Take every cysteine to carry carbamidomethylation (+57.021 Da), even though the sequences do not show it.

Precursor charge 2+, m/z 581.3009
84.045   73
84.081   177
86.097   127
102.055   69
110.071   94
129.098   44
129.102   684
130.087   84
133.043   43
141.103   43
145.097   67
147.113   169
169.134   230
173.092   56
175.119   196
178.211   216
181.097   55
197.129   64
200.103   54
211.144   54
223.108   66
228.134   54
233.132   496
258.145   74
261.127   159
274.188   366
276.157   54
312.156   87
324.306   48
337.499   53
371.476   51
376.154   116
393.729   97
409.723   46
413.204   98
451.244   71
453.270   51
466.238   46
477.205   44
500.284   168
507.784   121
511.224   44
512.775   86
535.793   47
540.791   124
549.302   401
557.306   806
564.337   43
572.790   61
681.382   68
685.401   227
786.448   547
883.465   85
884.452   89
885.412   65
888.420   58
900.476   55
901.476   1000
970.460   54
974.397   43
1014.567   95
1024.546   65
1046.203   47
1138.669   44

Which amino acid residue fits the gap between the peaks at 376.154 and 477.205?
The peaks are 101.051 apart, matching threonine (T) with residue mass 101.048.

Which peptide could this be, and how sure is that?
M(+15.99)IDTKGPEVR
Confidence in the match: 99%

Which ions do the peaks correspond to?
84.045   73 imm. E-H2O
84.081   177 imm. K-NH3
86.097   127 imm. L/I
102.055   69 imm. E
110.071   94 unknown
129.098   44 unknown
129.102   684 unknown
130.087   84 unknown
133.043   43 unknown
141.103   43 unknown
145.097   67 unknown
147.113   169 unknown
169.134   230 unknown
173.092   56 unknown
175.119   196 y1+
178.211   216 unknown
181.097   55 unknown
197.129   64 b2-CH4SO+
200.103   54 unknown
211.144   54 unknown
223.108   66 unknown
228.134   54 unknown
233.132   496 a2+
258.145   74 unknown
261.127   159 b2+
274.188   366 y2+
276.157   54 unknown
312.156   87 b3-CH4SO+
324.306   48 unknown
337.499   53 unknown
371.476   51 unknown
376.154   116 b3+
393.729   97 y7++
409.723   46 unknown
413.204   98 b4-CH4SO+
451.244   71 y8++
453.270   51 unknown
466.238   46 unknown
477.205   44 b4+
500.284   168 y4+
507.784   121 y9++
511.224   44 unknown
512.775   86 unknown
535.793   47 unknown
540.791   124 unknown
549.302   401 precursor-CH4SO++
557.306   806 y5+
564.337   43 unknown
572.790   61 precursor-NH3++
681.382   68 unknown
685.401   227 y6+
786.448   547 y7+
883.465   85 y8-H2O+
884.452   89 y8-NH3+
885.412   65 unknown
888.420   58 b8+
900.476   55 unknown
901.476   1000 y8+
970.460   54 b9-NH3+
974.397   43 unknown
1014.567   95 y9+
1024.546   65 unknown
1046.203   47 unknown
1138.669   44 unknown